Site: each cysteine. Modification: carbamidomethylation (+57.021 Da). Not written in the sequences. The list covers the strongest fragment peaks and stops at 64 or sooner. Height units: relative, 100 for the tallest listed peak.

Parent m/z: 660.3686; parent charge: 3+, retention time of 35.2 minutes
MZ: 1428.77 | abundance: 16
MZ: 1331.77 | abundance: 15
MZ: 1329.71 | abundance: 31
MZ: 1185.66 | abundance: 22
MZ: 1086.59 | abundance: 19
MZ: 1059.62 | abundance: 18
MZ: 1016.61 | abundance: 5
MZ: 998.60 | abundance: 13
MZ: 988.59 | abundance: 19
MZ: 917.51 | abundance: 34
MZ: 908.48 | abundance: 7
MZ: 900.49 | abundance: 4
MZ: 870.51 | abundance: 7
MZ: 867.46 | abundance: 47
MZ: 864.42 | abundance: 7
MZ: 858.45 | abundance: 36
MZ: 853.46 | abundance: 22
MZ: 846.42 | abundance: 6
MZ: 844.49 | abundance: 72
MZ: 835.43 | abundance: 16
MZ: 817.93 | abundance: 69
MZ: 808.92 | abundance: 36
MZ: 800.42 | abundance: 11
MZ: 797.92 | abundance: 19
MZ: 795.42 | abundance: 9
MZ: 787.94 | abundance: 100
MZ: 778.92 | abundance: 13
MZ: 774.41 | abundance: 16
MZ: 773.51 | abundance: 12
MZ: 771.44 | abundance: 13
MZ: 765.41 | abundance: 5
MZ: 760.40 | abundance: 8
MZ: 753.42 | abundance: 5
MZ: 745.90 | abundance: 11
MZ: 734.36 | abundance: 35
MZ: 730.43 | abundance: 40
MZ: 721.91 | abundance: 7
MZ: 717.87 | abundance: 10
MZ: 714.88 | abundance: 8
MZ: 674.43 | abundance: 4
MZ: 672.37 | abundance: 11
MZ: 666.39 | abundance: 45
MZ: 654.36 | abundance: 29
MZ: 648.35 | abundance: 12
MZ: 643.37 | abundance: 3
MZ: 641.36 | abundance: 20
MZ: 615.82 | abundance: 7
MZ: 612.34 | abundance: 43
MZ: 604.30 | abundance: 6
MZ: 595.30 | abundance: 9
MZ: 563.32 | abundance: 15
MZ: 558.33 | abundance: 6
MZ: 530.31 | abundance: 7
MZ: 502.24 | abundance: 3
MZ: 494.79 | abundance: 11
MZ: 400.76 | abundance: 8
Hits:
1. GSFLDKSEVTDRVLSVVK (confidence 99%)
Mods: none | Elemental formula: C87H147N23O29 | Mass error: +5.3 ppm | Intensity explained: 56% | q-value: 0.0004 | Precursor neutral mass: 1978.084 Da | Residues whose order the peaks leave open: S2-F3, S7-E8, T10-V13, V17-K18
What each peak is:
- 502.24: b5-18
- 558.33: y10^2+
- 563.32: y15^3+
- 641.36: y17^3+
- 654.36: parent-18^3+
- 666.39: y12^2+
- 717.87: b13^2+
- 721.91: y13-17^2+
- 730.43: y13^2+
- 765.41: b14-18^2+
- 774.41: b14^2+
- 787.94: y14^2+
- 808.92: b15-18^2+
- 817.93: b15^2+
- 844.49: y15^2+
- 858.45: b16-18^2+
- 864.42: b8
- 867.46: b16^2+
- 908.48: b17-17^2+
- 998.60: y9-18
- 1016.61: y9
- 1331.77: y12

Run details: In terms of species, the sample is from Arabidopsis thaliana. Sample details: strain: Col-0; time: 2.5 weeks growth; medium: soil, 16 hour photoperiod. Digestion: trypsin. The instrument in this experiment was Q Exactive.